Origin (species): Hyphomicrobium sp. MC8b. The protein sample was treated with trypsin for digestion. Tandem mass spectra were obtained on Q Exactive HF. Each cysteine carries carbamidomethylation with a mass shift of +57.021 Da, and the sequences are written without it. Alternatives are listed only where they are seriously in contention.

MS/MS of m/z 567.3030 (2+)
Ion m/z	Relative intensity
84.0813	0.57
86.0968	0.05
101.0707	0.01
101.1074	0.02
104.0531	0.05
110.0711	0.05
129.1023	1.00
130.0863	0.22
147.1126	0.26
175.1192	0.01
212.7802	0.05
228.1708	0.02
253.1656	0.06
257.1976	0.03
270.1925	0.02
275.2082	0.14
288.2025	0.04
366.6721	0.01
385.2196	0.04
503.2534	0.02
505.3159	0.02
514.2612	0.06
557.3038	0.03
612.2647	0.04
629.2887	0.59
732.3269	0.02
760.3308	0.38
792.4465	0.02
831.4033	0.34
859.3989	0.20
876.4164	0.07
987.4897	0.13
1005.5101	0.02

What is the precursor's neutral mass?
The m/z less the proton mass (1.00728), all multiplied by 2, is 1132.591 Da.

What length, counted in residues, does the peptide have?
Number of residues: 9.

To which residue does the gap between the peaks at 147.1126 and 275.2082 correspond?
The step is 128.0956; lysine (K) has residue mass 128.0950 and matches it.

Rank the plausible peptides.
LRDEDMVKK
Probability correct: 99%
Other possibilities: none close

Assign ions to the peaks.
K-NH3 immonium at 84.0813, L/I immonium at 86.0968, K immonium at 101.1074, M immonium at 104.0531, y1-H2O+ at 129.1023, y1-NH3+ at 130.0863, y1+ at 147.1126, internal-VK at 228.1708, y4++ at 253.1656, y2-H2O+ at 257.1976, b2+ at 270.1925, y2+ at 275.2082, b3+ at 385.2196, y4+ at 505.3159, b4+ at 514.2612, b5-NH3+ at 612.2647, b5+ at 629.2887, b6+ at 760.3308, a7+ at 831.4033, b7+ at 859.3989, b8+ at 987.4897

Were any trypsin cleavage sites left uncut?
Missed after R2 and K8; count 2.

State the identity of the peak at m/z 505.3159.
The peak at m/z 505.3159 is y4+: the last 4 residues (MVKK), charge 1+.

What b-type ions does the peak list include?
b2, b3, b4, b5, b6, b7 and b8.

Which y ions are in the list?
y1, y2 and y4.